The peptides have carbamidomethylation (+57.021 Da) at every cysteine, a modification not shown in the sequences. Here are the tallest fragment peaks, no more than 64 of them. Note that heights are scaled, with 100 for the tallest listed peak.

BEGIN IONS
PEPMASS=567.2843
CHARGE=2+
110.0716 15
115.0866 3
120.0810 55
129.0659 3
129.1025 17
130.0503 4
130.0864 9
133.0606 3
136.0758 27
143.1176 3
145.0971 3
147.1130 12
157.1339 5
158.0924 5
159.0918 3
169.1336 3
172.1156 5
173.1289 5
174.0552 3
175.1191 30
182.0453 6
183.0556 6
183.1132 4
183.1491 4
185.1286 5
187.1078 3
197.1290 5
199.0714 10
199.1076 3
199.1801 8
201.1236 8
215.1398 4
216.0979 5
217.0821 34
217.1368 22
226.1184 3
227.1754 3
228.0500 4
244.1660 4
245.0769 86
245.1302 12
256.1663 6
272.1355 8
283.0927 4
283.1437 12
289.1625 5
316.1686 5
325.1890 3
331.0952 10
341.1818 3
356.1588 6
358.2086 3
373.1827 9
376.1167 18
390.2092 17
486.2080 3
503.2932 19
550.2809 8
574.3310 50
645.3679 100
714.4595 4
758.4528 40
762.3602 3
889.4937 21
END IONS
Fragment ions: 157.13 [int(LA-CO)] | 158.09 [y1-NH3] | 175.12 [y1] | 185.13 [int(LA)] | 197.13 [int(IT-H2O)] | 215.14 [int(IT)] | 216.10 [int(TN)] | 217.08 [a2] | 217.14 [int(ML-CO)] | 228.05 [b2-NH3] | 245.08 [b2] | 245.13 [int(ML)] | 256.17 [int(LAA)] | 272.14 [y2-NH3] | 289.16 [y2] | 316.17 [int(MLA)] | 373.18 [y3-NH3] | 376.12 [b3] | 390.21 [y3] | 503.29 [y4] | 574.33 [y5] | 645.37 [y6] | 758.45 [y7] | 889.49 [y8]
Suggested sequence: N(deam)EMLAAITNR, probability 0.50; else N(deam)EMLAALTNR, probability 0.50
Measured neutral mass: 1132.554 Da

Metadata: The study covers Spodoptera frugiperda and Trichoplusia ni. Proteins were digested with trypsin. Processing: isotope clusters collapsed and converted to charge 1; other peaks left as measured.